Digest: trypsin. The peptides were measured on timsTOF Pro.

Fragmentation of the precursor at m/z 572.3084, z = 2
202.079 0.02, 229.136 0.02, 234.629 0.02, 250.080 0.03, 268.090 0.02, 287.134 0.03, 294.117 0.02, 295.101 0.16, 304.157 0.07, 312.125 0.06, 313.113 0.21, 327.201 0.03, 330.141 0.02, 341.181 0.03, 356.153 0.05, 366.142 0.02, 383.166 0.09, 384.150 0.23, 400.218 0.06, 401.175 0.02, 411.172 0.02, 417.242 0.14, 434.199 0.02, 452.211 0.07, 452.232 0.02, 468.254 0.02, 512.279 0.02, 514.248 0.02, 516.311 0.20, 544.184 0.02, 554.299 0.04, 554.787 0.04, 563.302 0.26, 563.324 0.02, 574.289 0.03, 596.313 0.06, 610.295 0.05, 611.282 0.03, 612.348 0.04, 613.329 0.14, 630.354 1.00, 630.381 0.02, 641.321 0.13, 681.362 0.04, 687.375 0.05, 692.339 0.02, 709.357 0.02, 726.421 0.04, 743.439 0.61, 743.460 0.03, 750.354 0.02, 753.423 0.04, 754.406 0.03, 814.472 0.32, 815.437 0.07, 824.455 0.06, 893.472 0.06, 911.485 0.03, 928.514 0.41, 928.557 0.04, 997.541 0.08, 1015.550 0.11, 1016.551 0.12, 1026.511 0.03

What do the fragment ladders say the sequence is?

The precursor sits at m/z 572.3084 with charge 2+, so the neutral mass is 1142.602 Da.

Take water plus a proton (19.018) as the start and read the y series from the C-terminus:
y2 304.157: +285.139 = a gap consistent with E + R, or V + W
y3 417.242: +113.085 = L/I
y4 516.311: +99.069 = V
y5 630.354: +114.043 = N
y6 743.439: +113.085 = L/I
y7 814.472: +71.033 = A
y8 928.514: +114.042 = N
y9 1015.550: +87.036 = S
Spacing between the final y ion and MH+: 128.06 = Q

b series, read from the N-terminus, beginning at a proton (1.007):
b? 330.141: +329.134 = an open gap
b? 401.175: +71.034 = A

So far the sequence reads QSNALNVL[285.139], with masses in place of the unread parts. L stands for leucine or isoleucine, which have the same mass.

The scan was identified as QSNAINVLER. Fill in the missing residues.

285.139 Da is ER, whose residues add up to 285.144.
The peptide's calculated mass is 1142.604 Da.

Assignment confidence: almost certain, 99%
Interpreted peaks:
202.079 internal SN
287.134 y_2-NH3
304.157 y_2
312.125 b_3-H2O
313.113 b_3-NH3
327.201 internal INV
330.141 b_3
383.166 b_4-H2O
384.150 b_4-NH3
400.218 y_3-NH3
401.175 b_4
417.242 y_3
516.311 y_4
563.302 precursor-H2O 2+
610.295 b_6-H2O
611.282 b_6-NH3
612.348 y_5-H2O
613.329 y_5-NH3
630.354 y_5
709.357 b_7-H2O
726.421 y_6-NH3
743.439 y_6
814.472 y_7
911.485 y_8-NH3
928.514 y_8
997.541 y_9-H2O
1015.550 y_9
1016.551 y_9 M+1